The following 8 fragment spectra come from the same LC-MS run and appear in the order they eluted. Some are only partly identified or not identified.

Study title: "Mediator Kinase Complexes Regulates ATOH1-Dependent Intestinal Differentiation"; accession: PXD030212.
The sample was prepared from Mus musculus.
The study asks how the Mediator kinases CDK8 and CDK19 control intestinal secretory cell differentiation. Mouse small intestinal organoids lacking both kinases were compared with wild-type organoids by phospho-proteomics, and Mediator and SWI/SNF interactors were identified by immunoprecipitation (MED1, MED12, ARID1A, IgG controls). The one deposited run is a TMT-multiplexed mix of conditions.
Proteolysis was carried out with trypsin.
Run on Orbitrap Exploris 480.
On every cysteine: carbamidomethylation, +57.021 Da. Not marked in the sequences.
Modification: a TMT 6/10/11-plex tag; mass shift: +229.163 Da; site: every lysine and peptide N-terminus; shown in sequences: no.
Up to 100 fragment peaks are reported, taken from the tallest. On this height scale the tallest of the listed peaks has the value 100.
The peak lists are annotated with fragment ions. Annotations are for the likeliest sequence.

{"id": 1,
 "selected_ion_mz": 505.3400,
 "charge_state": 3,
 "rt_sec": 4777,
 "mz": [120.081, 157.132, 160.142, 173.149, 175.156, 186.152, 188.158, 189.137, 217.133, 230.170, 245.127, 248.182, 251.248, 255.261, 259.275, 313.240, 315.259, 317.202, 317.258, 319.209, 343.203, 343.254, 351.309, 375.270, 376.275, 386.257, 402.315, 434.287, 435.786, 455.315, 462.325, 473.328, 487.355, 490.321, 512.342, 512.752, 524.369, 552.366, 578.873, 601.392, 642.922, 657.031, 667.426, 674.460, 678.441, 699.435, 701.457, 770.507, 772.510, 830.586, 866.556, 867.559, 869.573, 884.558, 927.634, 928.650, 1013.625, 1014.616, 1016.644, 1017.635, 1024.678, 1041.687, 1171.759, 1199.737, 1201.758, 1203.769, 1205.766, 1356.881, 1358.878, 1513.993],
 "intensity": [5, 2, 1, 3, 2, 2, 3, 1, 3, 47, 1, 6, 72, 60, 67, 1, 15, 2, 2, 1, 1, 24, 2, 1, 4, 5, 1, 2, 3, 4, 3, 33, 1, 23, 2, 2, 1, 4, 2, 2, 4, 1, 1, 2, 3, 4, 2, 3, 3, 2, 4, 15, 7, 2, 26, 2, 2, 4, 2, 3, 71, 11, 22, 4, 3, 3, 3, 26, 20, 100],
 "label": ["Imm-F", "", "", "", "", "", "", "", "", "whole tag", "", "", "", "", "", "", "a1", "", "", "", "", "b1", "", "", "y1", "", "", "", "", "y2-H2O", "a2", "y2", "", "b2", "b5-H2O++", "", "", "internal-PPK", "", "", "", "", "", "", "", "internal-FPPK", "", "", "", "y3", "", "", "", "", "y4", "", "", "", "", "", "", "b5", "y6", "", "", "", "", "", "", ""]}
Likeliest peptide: IFPPKPK (prob. 90%); LFPPKPK (prob. 5%)
The I/L forms fit the peaks equally well.

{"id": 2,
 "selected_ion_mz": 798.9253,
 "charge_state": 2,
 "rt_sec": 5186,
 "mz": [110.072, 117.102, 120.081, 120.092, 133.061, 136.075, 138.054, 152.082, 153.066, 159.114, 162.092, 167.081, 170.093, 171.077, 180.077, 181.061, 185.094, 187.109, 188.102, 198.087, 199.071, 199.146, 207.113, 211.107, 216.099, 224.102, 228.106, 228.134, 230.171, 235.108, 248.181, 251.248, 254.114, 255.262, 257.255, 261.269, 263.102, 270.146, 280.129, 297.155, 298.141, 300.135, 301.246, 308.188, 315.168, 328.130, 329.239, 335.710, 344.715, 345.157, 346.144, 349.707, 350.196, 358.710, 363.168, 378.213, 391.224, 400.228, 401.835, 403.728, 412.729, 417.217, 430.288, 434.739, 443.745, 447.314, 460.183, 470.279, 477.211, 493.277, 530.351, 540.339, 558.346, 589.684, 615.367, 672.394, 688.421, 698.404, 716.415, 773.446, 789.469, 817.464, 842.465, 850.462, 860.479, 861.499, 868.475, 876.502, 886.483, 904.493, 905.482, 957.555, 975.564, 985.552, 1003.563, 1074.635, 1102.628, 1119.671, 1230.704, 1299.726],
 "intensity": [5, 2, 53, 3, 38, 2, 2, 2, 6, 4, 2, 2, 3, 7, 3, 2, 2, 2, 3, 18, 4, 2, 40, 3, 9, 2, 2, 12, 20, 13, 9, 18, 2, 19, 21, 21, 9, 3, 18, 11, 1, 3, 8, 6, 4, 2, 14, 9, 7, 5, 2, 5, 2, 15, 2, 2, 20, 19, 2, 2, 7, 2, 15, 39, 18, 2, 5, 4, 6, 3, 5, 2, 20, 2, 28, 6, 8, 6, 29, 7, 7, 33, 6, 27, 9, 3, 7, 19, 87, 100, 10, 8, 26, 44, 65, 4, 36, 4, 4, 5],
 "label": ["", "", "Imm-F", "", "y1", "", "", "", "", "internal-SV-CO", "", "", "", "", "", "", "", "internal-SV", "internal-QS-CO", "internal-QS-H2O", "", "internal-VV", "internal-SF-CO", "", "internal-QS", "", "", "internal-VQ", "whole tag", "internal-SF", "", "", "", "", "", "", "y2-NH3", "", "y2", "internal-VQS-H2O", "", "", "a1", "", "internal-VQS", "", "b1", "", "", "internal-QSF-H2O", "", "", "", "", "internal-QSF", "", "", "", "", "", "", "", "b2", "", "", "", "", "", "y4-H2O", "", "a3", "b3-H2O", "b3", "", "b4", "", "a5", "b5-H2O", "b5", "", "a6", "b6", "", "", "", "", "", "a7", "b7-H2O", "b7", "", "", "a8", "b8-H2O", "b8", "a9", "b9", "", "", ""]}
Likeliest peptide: VTQGTTSVVQSFN (prob. 99%)

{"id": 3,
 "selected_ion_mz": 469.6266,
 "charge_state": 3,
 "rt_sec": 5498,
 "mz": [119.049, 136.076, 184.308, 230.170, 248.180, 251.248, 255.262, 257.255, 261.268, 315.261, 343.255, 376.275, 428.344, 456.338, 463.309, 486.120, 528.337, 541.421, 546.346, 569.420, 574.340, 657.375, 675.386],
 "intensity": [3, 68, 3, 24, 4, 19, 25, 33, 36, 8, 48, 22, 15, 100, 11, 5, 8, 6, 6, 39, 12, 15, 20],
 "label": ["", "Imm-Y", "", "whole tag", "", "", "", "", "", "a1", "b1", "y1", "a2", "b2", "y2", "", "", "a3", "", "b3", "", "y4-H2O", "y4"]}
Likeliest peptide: IILYDPSK (prob. 98%)

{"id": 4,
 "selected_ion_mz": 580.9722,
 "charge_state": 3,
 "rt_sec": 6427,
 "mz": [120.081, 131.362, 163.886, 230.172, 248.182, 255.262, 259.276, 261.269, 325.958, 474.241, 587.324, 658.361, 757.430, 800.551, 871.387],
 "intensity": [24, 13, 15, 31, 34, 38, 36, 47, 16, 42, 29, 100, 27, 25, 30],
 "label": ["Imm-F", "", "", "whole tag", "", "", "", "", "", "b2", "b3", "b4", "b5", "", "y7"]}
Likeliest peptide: Q(deam)DIAVISDSYFPR (prob. 85%)

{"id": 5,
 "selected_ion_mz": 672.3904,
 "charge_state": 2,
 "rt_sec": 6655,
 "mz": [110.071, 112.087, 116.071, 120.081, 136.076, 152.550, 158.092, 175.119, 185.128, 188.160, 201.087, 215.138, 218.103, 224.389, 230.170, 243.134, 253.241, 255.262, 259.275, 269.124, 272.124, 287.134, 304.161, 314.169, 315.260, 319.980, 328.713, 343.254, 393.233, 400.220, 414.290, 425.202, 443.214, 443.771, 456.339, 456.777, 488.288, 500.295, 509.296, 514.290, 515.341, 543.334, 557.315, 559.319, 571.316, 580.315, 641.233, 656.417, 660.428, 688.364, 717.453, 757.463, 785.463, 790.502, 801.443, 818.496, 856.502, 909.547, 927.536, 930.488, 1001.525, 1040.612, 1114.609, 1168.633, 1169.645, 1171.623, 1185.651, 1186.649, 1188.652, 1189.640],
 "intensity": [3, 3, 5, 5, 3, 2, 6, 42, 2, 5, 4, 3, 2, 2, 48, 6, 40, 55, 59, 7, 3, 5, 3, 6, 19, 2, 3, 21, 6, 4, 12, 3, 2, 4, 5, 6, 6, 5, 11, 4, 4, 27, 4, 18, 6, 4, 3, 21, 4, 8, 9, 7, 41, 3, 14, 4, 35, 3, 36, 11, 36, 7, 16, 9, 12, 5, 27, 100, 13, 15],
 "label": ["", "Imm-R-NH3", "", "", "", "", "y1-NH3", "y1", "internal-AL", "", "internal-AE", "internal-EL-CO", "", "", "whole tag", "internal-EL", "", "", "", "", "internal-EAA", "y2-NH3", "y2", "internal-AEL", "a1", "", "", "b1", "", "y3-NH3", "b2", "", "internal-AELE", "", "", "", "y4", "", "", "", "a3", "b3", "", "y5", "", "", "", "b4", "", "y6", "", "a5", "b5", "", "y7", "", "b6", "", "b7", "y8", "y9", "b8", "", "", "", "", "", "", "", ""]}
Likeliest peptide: LAELEAALQ(deam)R (prob. 99%)

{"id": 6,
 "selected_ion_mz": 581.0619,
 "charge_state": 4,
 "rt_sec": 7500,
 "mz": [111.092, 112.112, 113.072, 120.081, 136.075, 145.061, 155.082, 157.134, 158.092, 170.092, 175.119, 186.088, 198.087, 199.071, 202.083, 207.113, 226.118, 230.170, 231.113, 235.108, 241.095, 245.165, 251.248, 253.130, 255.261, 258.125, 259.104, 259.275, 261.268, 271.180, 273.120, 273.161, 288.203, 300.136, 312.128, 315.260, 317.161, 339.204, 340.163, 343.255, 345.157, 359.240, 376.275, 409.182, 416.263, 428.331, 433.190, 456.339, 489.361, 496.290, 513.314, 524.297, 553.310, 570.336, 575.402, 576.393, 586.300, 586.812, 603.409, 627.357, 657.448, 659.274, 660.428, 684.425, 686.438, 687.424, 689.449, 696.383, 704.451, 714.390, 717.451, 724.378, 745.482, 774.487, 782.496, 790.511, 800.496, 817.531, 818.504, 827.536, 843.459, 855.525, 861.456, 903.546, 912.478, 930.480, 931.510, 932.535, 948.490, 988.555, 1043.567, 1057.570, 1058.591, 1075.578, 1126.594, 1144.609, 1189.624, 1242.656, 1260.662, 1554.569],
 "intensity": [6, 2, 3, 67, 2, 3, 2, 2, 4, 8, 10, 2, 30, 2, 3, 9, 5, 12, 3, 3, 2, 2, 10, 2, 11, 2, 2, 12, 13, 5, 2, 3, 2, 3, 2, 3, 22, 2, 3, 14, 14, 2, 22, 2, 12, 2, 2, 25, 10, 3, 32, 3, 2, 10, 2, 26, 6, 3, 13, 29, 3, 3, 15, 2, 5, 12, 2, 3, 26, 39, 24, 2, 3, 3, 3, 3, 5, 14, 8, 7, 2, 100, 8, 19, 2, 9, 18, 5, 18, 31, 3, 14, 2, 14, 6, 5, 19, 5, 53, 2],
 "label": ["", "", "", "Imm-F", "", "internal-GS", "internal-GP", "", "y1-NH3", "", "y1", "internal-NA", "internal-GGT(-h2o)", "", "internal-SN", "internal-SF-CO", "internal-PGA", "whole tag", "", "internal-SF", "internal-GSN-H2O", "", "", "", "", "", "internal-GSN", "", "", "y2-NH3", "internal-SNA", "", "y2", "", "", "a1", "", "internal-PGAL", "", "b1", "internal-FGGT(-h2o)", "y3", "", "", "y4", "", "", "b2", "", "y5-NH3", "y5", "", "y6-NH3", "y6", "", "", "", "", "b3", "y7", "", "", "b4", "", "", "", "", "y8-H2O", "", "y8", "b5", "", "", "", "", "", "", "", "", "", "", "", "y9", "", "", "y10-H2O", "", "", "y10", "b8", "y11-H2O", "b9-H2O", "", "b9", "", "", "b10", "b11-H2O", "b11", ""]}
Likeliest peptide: LIFGGT(-h2o)MGSNALSFSGGPGALR (prob. 55%); LIFGGTMGS(-h2o)NALSFSGGPGALR (prob. 5%)
Same sequence; the site is what is uncertain.

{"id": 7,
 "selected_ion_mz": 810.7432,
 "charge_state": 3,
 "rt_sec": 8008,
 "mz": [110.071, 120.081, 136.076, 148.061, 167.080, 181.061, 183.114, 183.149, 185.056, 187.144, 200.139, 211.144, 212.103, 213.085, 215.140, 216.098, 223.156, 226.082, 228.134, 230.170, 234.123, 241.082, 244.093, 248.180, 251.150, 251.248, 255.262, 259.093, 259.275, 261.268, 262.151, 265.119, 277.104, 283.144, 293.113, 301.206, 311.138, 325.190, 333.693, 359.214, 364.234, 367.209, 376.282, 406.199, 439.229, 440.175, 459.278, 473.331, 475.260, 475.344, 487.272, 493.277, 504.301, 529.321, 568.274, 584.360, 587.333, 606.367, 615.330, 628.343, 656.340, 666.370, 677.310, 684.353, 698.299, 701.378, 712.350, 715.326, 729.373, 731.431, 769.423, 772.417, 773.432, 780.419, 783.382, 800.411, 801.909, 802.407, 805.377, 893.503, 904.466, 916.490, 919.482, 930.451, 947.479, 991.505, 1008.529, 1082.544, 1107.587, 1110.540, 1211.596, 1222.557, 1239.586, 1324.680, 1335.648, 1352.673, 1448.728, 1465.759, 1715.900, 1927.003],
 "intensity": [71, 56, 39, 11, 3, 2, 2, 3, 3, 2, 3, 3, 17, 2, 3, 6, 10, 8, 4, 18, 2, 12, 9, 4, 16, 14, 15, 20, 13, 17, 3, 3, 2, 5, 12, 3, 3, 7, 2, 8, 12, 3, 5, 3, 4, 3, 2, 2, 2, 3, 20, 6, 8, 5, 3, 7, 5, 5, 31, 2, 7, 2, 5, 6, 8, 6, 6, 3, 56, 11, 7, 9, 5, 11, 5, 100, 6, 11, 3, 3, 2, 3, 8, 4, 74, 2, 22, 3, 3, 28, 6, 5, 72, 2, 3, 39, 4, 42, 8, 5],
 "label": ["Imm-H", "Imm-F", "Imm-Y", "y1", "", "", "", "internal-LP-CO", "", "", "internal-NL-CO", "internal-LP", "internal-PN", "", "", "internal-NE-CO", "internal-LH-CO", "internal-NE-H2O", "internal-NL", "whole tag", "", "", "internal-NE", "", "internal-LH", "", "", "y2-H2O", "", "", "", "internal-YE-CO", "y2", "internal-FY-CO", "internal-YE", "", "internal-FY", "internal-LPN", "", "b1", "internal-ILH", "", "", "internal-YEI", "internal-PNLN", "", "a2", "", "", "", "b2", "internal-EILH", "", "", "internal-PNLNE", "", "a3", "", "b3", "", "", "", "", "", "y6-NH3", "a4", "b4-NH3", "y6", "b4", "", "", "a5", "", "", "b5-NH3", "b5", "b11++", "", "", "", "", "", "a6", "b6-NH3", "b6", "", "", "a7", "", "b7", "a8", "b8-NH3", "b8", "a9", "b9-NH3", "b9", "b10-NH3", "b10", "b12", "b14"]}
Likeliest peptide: EQQNAFYEILHLPNLNEE (prob. 99%)

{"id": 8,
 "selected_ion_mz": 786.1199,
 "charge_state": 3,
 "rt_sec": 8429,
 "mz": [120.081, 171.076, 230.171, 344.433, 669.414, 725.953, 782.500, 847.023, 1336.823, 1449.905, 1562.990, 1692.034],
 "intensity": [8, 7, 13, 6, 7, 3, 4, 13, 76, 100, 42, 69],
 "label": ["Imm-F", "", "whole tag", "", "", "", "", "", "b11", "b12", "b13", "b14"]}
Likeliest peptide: IGLVRPGTALELLEAQAATGF (prob. 50%)